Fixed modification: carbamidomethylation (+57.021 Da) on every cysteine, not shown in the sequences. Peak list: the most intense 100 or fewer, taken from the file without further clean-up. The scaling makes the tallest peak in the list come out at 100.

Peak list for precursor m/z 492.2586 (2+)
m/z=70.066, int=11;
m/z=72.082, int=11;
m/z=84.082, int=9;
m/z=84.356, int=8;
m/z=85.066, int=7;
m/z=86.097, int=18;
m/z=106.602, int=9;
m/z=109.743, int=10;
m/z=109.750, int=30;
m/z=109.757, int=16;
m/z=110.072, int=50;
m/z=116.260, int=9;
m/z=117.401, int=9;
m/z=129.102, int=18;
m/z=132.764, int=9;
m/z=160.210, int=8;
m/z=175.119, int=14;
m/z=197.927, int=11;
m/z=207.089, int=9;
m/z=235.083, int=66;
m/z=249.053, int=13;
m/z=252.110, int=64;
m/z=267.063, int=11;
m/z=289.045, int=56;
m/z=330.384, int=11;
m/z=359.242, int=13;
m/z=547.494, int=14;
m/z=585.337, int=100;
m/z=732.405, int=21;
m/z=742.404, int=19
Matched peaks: 585.34: y5 | 235.08: b2-NH3 | 252.11: b2 | 110.07: imm H | 732.41: y6 | 86.10: imm L/I | 175.12: y1 | 359.24: y3 | 70.07: imm P
Likeliest peptide: NHFPEALR
Estimated confidence: probable
Alternative assignments: none
Modified residues: none; Elemental formula: C44H66N14O12; Matched intensity: 55%; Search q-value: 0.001; Measured neutral mass: 982.503 Da; Order not fixed by the main ion series: N1-H2, P4-E5, A6-L7

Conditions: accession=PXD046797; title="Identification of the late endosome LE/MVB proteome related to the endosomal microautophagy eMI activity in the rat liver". The sample comes from Rattus norvegicus. The proteins were cleaved with trypsin.